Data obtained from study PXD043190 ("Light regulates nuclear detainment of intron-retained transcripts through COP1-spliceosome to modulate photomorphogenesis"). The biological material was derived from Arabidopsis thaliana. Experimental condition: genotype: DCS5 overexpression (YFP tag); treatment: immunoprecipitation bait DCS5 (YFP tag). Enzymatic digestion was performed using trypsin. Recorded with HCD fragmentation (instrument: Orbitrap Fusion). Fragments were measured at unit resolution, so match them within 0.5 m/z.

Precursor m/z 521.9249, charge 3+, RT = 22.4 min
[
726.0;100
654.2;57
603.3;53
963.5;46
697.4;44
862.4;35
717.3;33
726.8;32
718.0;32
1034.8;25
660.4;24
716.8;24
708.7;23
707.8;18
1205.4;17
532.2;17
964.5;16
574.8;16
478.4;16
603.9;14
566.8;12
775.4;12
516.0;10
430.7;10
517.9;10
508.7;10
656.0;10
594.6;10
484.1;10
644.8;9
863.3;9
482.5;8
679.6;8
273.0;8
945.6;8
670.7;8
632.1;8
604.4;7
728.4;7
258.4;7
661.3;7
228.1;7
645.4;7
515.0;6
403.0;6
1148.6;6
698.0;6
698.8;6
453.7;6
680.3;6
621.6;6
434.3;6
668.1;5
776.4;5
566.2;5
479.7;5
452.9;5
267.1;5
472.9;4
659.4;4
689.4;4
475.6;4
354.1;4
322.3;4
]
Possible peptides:
1) LGSTGNATSDKEVER 99%
Modifications: none; Error: -0.5 ppm; Bonds covered: 11 of 14; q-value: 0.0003; Protein match: Probable choline kinase 1 (CK1, Q9M9H6); Position in protein: 278-292; Taxon: Arabidopsis thaliana; Precursor neutral mass: 1562.753 Da; Specificity: one end was not made by the enzyme
Marked peaks: 452.9 -> b10^2, 482.5 -> y8^2, 516.0 -> prec-H2O^3, 517.9 -> y9^2, 532.2 -> y4, 574.8 -> y10^2, 603.3 -> y11^2, 644.8 -> y12-H2O^2, 654.2 -> y12^2, 660.4 -> y5, 661.3 -> y5 M+1, 697.4 -> y13^2, 726.0 -> y14^2, 775.4 -> y6, 776.4 -> y6 M+1, 862.4 -> y7, 863.3 -> y7 M+1, 963.5 -> y8, 964.5 -> y8 M+1, 1148.6 -> y10, 1205.4 -> y11